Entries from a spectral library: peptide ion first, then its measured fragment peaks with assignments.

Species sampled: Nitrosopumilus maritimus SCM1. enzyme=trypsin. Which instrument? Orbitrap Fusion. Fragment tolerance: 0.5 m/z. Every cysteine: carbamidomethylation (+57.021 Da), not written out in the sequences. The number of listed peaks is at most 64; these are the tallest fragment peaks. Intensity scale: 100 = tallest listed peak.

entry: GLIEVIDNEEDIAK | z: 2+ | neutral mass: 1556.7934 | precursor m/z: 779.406
#mass/charge	Int.	annotation
128.99	10
143.07	8	a2
171.14	15	b2
201.14	13	y2-17
213.19	9
218.14	11	y2
243.09	31
284.25	29	b3
300.19	9
310.02	6
331.29	12	y3
338.26	6
342.32	14
355.16	6
360.08	8
381.17	8
385.26	8	a4
388.11	41
399.22	19
413.24	28	b4
414.24	10	b4 M+1
435.22	13
446.28	13	y4
447.32	7
473.14	7
481.32	7
484.35	16	a5
501.32	11
502.24	6
512.34	18	b5
539.21	7
560.37	7
570.27	15
575.28	9	y5
625.41	9	b6
626.35	8
699.33	7
716.28	12
740.44	12	b7
818.42	20	y7
851.36	7
869.47	70
870.51	20
933.45	77	y8
934.44	19	y8 M+1
944.42	7
970.45	18
971.55	10
972.36	7
1004.58	10
1026.50	7
1046.54	100	y9
1047.54	47	y9 M+1
1048.05	7
1057.55	44
1058.55	18
1145.61	68	y10
1146.63	24	y10 M+1
1170.61	9
1171.78	7
1256.57	13	y11-18
1257.67	7
1274.67	48	y11
1275.61	21	y11 M+1
Confidence: 99%

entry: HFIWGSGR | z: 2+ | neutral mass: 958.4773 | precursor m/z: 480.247
#mass/charge	Int.	annotation
110.08	70
111.09	3
120.10	4	Imm-F
129.12	2
130.07	2
138.10	5
141.16	1
157.21	1
158.17	3	y1-17
159.11	2
173.16	1
175.18	5	y1
212.17	5
215.17	3	y2-17
232.17	1
233.19	4
240.13	4
257.17	54	a2
258.15	7
261.21	1
268.22	2
272.17	1
285.16	63	b2
285.72	1
286.18	10
302.19	2	y3-17
319.22	2
341.20	1
359.23	4	y4-17
376.23	15	y4
377.25	2	y4 M+1
380.26	25	b3-18
381.26	6
398.27	10	b3
399.25	3	b3 M+1
471.30	5	p-18^2+
471.81	2
500.38	1
501.44	1
528.26	2
545.31	6	y5-17
546.36	2	y5-17 M+1
547.44	1
562.32	49	y5
562.76	2
563.34	16
584.34	1
619.91	2
620.37	1
641.35	2
642.45	1
657.35	1
658.43	2	y6-17
660.47	2
675.44	100	y6
676.43	40	y6 M+1
759.59	1
786.47	1
804.53	1
805.41	1
822.50	62	y7
823.49	37	y7 M+1
846.65	2
Confidence: 99%

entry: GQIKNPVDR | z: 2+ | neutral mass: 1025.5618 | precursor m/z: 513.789
#mass/charge	Int.	annotation
110.08	48
120.13	16
129.14	100
130.14	37
136.08	39
147.13	35
169.08	14	b2-17
175.16	31	y1
186.13	63	b2
187.17	14
204.18	18
228.15	17
235.18	11
242.17	15
244.10	17
252.12	11
258.16	11
260.21	17
265.13	32
300.14	22
304.22	21
311.78	14
322.21	11
364.74	11	y6^2+
365.16	22
370.24	19
388.27	33
395.15	12
400.75	62
433.30	13
449.26	24
457.80	33
465.28	11
476.24	15
486.32	49	y4
487.29	17	y4 M+1
493.16	16
496.36	17
496.83	16
504.26	19
504.77	30	p-18^2+
505.26	26
505.82	40
507.91	12
535.37	24
577.27	11
598.39	11
600.37	48	y5
601.35	22	y5 M+1
606.29	11
640.38	18
646.36	26
663.36	22
697.42	12
718.36	11
728.44	43	y6
729.41	19	y6 M+1
734.37	16
735.34	35
800.41	30
841.53	26	y7
842.55	11	y7 M+1
897.44	27
898.45	13
Confidence: 99%